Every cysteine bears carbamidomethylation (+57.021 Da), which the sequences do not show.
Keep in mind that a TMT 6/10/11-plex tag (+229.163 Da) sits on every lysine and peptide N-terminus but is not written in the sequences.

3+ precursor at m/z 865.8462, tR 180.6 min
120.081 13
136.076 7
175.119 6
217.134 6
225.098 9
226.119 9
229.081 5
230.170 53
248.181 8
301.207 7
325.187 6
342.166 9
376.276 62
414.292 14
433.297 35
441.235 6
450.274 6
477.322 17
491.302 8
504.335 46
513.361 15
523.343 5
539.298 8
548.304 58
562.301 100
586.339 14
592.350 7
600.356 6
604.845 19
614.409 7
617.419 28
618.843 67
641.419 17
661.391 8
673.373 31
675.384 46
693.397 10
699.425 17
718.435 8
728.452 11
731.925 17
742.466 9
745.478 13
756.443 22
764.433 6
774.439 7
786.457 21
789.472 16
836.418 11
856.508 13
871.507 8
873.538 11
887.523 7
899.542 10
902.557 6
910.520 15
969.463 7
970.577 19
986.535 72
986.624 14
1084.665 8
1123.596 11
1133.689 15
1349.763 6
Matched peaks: imm(F) at 120.081, intact tag at 230.170, b1 at 301.207, y1 at 376.276, b2 at 414.292, y2 at 433.297, y3 at 504.335, b3 at 513.361, b8(2+) at 562.301, y4 at 617.419, b9(2+) at 618.843, b4 at 641.419, b10(2+) at 675.384, y5-17 at 728.452, b11(2+) at 731.925, b5 at 742.466, y5 at 745.478, y6-17 at 856.508, b6 at 871.507, y6 at 873.538, b7 at 986.535, y7 at 986.624, b8 at 1123.596, y8 at 1133.689, b10 at 1349.763
Proposed peptide: ALVQTEDHLLLFLQQLAGK - 99%
Elemental formula: C114[13C]8H201N27[15N]2O32
Explained intensity: 61%
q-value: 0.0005
Protein: ER membrane protein complex subunit 1 (EMC1, Q8N766)
Protein positions: 421-439
Protein's organism: Homo sapiens
Likely co-fragmented peptide: DGLALGPGPFVTALEYATDTK (3+), giving y2 at 477.322, b4 at 586.339, y3 at 592.350, y4 at 693.397, b5 at 699.425, b6 at 756.443, y5 at 764.433, b8 at 910.520

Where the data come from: Material from Homo sapiens was analysed. Conditions of this sample: material: lung tissue; clinical group: never-smoker lung adenocarcinoma without EGFR or ALK alteration; extract: tryptic peptides, high-pH reversed-phase fraction, global proteome; fraction: 23. Proteolysis: trypsin. Fragment spectra were generated by HCD and measured on Q Exactive.